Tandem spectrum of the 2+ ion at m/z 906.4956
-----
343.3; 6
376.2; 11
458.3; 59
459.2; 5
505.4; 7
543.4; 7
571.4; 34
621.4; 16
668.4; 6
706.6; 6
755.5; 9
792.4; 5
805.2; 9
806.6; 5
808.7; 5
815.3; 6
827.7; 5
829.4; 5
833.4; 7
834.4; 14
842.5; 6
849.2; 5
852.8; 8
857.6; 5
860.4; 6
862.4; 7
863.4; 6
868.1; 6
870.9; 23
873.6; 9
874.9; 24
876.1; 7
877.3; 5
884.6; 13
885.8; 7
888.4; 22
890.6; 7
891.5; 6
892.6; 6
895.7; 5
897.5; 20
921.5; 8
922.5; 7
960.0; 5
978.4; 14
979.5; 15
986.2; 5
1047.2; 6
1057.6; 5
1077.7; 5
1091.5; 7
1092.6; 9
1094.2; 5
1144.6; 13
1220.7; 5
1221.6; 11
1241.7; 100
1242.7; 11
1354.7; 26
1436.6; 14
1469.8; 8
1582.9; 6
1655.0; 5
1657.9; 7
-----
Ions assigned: {"y1 +K(tmt)": 376.2, "y2 +E": 505.4, "y4 +SY": 755.5, "y5 +E": 884.6, "y8 +PPY": 1241.7, "y8++": 621.4, "y9 +I": 1354.7, "y10 +D": 1469.8, "b1 +(tmt)-I": 343.3, "b2 +D": 458.3, "b3 +I": 571.4, "b7": 1057.6, "b10 +SYE": 1436.6, "a3": 543.4, "y7 or b8": 1144.6, "prec-H2O++": 897.5, "b2 13C": 459.2, "y8 13C": 1242.7}
Possible peptides:
  (tmt)-IDIPPYESYEK(tmt) (high)
Molecular formula: C79[13C]8H132N14[15N]2O25
Theoretical neutral mass: 1810.9759 Da
Precursor mass error: +0.4 ppm
Explained intensity: 50%
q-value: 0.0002
Order not shown by the fragments: P4-Y6, S8-Y9

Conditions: Species: Homo sapiens. Recorded for this sample: fraction: 2. Protein digestion was performed with trypsin. The fragmentation method was CID, and the measurements were made on Orbitrap Fusion Lumos. Fragments were measured at unit resolution, so match them within 0.5 m/z.